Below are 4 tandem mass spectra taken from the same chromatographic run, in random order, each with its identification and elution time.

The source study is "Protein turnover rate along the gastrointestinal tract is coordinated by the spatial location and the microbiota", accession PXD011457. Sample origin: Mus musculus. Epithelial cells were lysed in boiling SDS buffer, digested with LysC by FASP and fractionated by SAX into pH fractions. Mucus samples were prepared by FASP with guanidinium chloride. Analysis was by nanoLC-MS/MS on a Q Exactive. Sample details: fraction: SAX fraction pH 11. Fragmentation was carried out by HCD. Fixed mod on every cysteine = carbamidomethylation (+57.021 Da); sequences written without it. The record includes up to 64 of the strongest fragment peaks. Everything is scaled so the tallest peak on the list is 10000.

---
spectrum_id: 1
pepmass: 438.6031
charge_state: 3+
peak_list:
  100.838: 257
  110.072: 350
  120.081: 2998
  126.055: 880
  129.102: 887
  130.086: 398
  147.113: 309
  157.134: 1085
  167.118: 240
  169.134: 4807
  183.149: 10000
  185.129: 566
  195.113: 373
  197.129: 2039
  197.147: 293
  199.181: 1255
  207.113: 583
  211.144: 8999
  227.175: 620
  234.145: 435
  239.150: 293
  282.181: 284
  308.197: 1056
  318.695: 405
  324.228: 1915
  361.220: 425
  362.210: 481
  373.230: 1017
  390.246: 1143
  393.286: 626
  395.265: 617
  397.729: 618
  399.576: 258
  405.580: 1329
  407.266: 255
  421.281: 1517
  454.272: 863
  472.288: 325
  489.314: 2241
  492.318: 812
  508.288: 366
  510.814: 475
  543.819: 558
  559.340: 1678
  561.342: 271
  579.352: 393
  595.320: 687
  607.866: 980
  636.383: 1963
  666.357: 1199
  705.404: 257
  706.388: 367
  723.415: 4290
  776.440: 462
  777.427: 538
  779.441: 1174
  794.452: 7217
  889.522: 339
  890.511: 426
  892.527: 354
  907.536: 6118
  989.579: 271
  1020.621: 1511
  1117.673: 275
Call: VPPLIASFVRSK
Probability correct: 0.99
Marked peaks: int. PL-CO 183.149, int. PL 211.144, y7 794.452, y8 907.536, a2 169.134, y6 723.415, immonium F 120.081, y4 489.314, b2 197.129, y5 636.383, int. PLI 324.228, y10 2+ 559.340, int. PPLI 421.281, y9 1020.621, y11 3+ 405.580, int. LI-CO 199.181, y3 390.246, int. IA-CO 157.134, int. PPL 308.197, y10 3+ 373.230, y11 2+ 607.866, y1-H2O 129.102, y8 2+ 454.272, int. PPLIA 492.318, int. LI 227.175, y7 2+ 397.729, int. PLIA 395.265, int. IA 185.129, y7-NH3 777.427, y6 2+ 362.210, y9 2+ 510.814, y7-H2O 776.440, y2 234.145, y8-NH3 890.511, y5 2+ 318.695, y1-NH3 130.086, int. PPLIAS 579.352, int. PP 195.113, y6-NH3 706.388, y8-H2O 889.522, y4-NH3 472.288, y1 147.113, y10 1117.673, y6-H2O 705.404, b4 407.266, int. PP-CO 167.118
RT (min): 95.4

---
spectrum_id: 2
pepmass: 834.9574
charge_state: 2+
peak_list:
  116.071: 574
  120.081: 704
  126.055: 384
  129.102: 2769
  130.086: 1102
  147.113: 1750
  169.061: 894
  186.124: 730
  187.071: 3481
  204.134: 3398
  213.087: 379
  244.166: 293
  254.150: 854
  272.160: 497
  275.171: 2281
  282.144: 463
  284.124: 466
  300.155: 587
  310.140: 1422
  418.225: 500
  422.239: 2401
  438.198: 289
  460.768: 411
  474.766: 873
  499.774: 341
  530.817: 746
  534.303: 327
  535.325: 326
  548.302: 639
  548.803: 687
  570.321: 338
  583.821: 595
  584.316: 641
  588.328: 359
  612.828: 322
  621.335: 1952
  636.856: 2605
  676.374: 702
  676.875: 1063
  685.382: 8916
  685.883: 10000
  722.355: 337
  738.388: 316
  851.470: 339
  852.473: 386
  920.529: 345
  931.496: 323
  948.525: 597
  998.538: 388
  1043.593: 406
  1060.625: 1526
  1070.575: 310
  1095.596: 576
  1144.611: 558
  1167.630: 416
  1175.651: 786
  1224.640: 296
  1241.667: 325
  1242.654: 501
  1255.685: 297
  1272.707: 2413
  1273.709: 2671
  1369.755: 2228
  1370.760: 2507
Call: EGIPPDQQRLIFAGK
Probability correct: 0.99
Marked peaks: y12 2+ isotope 685.883, y12 2+ 685.382, b2 187.071, y2 204.134, y1-H2O 129.102, y11 isotope 1273.709, y11 2+ 636.856, y12 isotope 1370.760, y11 1272.707, y4 422.239, y3 275.171, y12 1369.755, y1 147.113, y9 1060.625, int. PPD 310.140, y1-NH3 130.086, y12-NH3 2+ 676.875, b2-H2O 169.061, y10 1175.651, y9 2+ 530.817, y2-H2O 186.124, immonium F 120.081, y12-H2O 2+ 676.374, b3 300.155, a3 272.160, b3-H2O 282.144, y9-NH3 1043.593, int. PD 213.087, y10 2+ 588.328, int. PPDQQR 722.355, y5 535.325, int. PDQQRL 738.388, y11-NH3 1255.685, int. PPDQ 438.198
RT (min): 76.8

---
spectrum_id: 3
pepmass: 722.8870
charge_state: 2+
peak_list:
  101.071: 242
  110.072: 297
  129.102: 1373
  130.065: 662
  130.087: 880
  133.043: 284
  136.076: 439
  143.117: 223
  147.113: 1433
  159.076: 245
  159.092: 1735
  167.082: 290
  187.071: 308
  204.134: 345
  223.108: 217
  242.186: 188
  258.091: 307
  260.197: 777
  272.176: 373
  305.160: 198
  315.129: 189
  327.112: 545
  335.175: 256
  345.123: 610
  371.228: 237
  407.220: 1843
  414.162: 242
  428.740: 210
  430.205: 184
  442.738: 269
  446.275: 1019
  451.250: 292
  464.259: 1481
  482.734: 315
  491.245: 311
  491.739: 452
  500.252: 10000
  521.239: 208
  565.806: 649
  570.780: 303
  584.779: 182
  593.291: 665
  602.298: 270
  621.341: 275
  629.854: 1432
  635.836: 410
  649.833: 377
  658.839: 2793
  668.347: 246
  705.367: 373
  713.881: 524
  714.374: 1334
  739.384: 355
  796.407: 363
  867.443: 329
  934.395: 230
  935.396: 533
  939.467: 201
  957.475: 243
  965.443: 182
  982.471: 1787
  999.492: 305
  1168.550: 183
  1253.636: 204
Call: GESRRVAQDWLK
Probability correct: 0.99
Marked peaks: b9 2+ 500.252, b9-NH3 982.471, immonium W 159.092, y1 147.113, y10 2+ 629.854, y1-H2O 129.102, parent-NH3 2+ 714.374, y3 446.275, y1-NH3 130.087, y2 260.197, b10 2+ 593.291, parent-H2O 2+ 713.881, b9-NH3 2+ 491.739, b11 2+ 649.833, b7-NH3 739.384, b8-NH3 867.443, b9-H2O 2+ 491.245, b2 187.071, b9 999.492, y10-NH3 2+ 621.341, b8 2+ 442.738, b6-NH3 668.347, a2 159.076, immonium Q 101.071, int. AQD 315.129, y2-H2O 242.186, b4 430.205, b10-NH3 1168.550, b10-NH3 2+ 584.779
Probably mixed in: CPSYPGSGDGEMGK [z=2] - y2 204.134, b2 258.091, y3 335.175, b3 345.123, y5 521.239, y10 934.395
RT (min): 35.5

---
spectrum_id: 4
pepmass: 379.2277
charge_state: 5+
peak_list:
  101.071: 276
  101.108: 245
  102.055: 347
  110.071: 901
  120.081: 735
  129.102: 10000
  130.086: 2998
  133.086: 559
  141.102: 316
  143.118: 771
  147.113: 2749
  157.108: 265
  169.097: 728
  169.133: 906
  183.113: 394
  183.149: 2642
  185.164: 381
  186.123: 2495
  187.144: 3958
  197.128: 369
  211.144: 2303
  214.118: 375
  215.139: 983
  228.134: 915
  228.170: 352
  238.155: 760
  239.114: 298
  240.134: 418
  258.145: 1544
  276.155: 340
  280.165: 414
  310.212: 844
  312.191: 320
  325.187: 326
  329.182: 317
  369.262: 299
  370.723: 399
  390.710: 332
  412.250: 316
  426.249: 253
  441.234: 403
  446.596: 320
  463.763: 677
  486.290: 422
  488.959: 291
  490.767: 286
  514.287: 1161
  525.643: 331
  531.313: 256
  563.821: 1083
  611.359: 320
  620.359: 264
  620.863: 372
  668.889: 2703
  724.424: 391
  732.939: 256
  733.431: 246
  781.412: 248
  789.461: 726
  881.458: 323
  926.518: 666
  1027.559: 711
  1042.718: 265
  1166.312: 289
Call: TLNVKPLVTHRFPLEK
Probability correct: 0.99
Marked peaks: y1-H2O 129.102, a2 187.144, y1-NH3 130.086, y1 147.113, y11 2+ 668.889, int. PL-CO 183.149, int. NV-CO 186.123, int. PL 211.144, y2-H2O 258.145, y8 2+ 514.287, y9 2+ 563.821, b2 215.139, int. LN 228.134, immonium H 110.071, int. PLV 310.212, immonium F 120.081, y6 789.461, y8 1027.559, y7 2+ 463.763, y7 926.518, y4 486.290, int. HRF 441.234, y12-NH3 2+ 724.424, int. NV 214.118, y10 2+ isotope 620.863, b2-H2O 197.128, int. VK 228.170, immonium E 102.055, y2 276.155, y10-H2O 2+ 611.359, b3 329.182, int. TH 239.114, y12 3+ 488.959, y10 2+ 620.359, y12 2+ 732.939, immonium K 101.108
RT (min): 82.0